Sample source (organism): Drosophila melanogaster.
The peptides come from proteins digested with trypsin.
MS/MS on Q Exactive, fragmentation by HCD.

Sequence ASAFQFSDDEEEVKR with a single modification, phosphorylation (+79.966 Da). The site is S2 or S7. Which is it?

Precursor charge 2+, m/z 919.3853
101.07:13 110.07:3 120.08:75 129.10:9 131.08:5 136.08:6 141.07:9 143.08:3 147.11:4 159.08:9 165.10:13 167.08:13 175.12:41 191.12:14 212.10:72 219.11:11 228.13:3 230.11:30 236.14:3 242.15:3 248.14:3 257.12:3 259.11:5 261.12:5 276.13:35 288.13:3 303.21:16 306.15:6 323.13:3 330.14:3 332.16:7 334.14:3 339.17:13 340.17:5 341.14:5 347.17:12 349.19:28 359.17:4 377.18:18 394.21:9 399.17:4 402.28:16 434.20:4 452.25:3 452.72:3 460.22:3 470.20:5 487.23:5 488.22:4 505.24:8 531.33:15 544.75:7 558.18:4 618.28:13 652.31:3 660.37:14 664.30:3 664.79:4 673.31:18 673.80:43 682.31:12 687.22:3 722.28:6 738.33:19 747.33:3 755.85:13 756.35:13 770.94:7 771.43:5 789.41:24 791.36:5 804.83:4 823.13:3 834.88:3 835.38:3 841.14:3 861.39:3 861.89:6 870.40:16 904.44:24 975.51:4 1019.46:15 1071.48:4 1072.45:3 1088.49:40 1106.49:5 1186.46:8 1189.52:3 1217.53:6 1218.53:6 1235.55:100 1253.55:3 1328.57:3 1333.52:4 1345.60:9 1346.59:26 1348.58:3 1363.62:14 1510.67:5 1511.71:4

The modification is placed on S7, which gives ASAFQFS(ph)DDEEEVKR. b2 at 159.08, b3 at 230.11 and b4 at 377.18 can be matched with the modification on S7, but not with it on S2.

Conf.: high
Fragment matches: 101.07: immonium Q; 120.08: immonium F; 131.08: a2; 141.07: b2-H2O; 159.08: b2; 175.12: y1; 191.12: internal AF-CO; 212.10: b3-H2O; 219.11: internal AF; 230.11: b3; 248.14: internal FQ-CO; 276.13: internal FQ; 288.13: internal SAF-H2O; 303.21: y2; 306.15: internal SAF; 347.17: internal AFQ; 349.19: a4; 359.17: b4-H2O; 377.18: b4; 402.28: y3; 434.20: internal SAFQ; 452.72: y7 2+; 487.23: b5-H2O; 488.22: b5-NH3; 505.24: b5; 531.33: y4; 544.75: y9-H3PO4 2+; 618.28: y10-H3PO4 2+; 652.31: b6; 660.37: y5; 682.31: y11-H3PO4 2+; 755.85: y12-H3PO4 2+; 756.35: y12-H3PO4 2+ isotope; 789.41: y6; 791.36: y13-H3PO4 2+; 804.83: y12 2+; 834.88: y14-H3PO4 2+; 835.38: y14-H3PO4 2+ isotope; 870.40: precursor-H3PO4 2+; 904.44: y7; 1019.46: y8; 1088.49: y9-H3PO4; 1186.46: y9; 1235.55: y10-H3PO4; 1333.52: y10; 1363.62: y11-H3PO4; 1510.67: y12-H3PO4